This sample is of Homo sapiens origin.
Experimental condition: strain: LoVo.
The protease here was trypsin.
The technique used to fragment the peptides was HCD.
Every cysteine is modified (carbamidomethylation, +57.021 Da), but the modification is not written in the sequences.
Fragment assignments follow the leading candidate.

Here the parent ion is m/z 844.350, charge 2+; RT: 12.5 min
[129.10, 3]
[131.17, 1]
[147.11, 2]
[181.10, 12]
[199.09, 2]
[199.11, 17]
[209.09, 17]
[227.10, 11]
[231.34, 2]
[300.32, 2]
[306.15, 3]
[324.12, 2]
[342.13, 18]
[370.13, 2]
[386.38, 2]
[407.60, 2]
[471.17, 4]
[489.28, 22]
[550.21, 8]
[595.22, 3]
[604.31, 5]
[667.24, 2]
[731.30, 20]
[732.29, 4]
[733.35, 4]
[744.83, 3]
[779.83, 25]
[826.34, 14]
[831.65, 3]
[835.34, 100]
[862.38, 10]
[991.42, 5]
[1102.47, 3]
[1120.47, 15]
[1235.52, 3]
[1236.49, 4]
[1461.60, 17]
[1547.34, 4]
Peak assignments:
147.11: y1+ +K
489.28: y4+ +GRE
604.31: y5+ +D
733.35: y6+ +E
862.38: y7+ +E
991.42: y8+ +E
1120.47: y9+ +E
1461.60: y12+ +PED
731.30: y12++
779.83: y13++ +P
227.10: b2+ +EP
129.10: y1-H2O+
1102.47: y9-H2O+
209.09: b2-H2O+
306.15: b3-H2O+
550.21: b5-H2O+
199.11: a2+
835.34: precursor-H2O++
324.12: int. PED-H2O
342.13: int. PED
471.17: int. PEDE
Possible identities:
- EPPEDEEEEDGREK (almost certain, 99%)
Molecular formula: C67H102N18O33
Theoretical neutral mass: 1686.6857 Da
Matched intensity: 82%
Bond coverage: 9 of 13
From protein: Condensin-2 complex subunit G2 (NCAPG2, Q86XI2)
Taxon: Homo sapiens
Neutral mass: 1686.685 Da